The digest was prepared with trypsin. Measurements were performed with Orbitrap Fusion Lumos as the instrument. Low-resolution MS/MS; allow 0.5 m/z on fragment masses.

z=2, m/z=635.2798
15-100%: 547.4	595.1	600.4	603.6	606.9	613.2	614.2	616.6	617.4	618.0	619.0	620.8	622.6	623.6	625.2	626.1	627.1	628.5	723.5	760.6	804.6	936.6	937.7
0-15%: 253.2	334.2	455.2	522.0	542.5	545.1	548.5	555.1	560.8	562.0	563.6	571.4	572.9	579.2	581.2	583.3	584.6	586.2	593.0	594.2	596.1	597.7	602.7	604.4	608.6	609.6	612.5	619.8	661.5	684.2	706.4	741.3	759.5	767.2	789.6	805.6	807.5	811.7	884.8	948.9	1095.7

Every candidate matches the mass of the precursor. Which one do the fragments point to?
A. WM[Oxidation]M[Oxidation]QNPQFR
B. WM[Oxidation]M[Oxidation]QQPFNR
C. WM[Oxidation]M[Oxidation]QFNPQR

A; WM[Oxidation]M[Oxidation]QNPQFR.

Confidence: 99%
Interpreted peaks:
b2: 334.2
y8^2: 542.5
y4: 547.4
y4 iso1: 548.5
precursor-H2O^2: 626.1
y5: 661.5
b5-NH3: 706.4
b5: 723.5
y6: 789.6
y7: 936.6
y7 iso1: 937.7
b8: 1095.7